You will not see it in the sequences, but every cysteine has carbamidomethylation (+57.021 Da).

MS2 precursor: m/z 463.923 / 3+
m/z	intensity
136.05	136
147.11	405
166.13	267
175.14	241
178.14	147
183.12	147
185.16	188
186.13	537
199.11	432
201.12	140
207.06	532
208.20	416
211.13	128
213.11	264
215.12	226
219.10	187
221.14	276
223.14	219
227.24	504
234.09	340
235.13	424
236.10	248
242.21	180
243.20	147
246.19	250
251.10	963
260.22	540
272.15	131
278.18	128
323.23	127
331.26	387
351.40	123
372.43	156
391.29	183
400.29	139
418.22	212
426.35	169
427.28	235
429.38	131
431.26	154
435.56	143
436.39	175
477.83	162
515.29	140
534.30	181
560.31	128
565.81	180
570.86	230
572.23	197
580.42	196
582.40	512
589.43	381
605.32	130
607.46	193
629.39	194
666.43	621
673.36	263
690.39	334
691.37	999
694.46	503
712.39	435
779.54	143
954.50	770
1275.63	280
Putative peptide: IHGKPYSFEAIK
Confidence: 0.99
Calculated monoisotopic mass: 1388.7452 Da | Backbone bonds with an ion: 9 of 11 | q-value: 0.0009 | Observed mass: 1388.747 Da | Order not shown by the fragments: G3-K4, F8-E9
Labelled peaks: b2 251.10, y8 954.50, y2 260.22, y6 694.46, y1 147.11, y3 331.26, y3^2 166.13, a2 223.14, b4-H2O 418.22, y5 607.46, b10^2 565.81, y2-H2O 242.21, b4 436.39, y11^3 426.35, y8^2 477.83, b5-H2O 515.29, immonium Y 136.05, y7^2 429.38

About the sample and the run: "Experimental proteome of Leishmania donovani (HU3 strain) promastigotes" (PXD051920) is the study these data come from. The biological source of the sample is Leishmania donovani. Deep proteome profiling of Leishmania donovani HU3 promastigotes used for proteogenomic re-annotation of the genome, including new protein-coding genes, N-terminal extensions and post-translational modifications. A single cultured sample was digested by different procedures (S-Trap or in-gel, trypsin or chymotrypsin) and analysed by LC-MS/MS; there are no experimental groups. Conditions of this sample: strain: HU3; material: promastigote cells; time: mid-logarithmic growth phase; medium: RPMI with 10% fetal bovine serum and hemin. The proteins had been digested by trypsin. Data were collected on LTQ Orbitrap Velos. Low-resolution MS/MS; allow 0.5 m/z on fragment masses.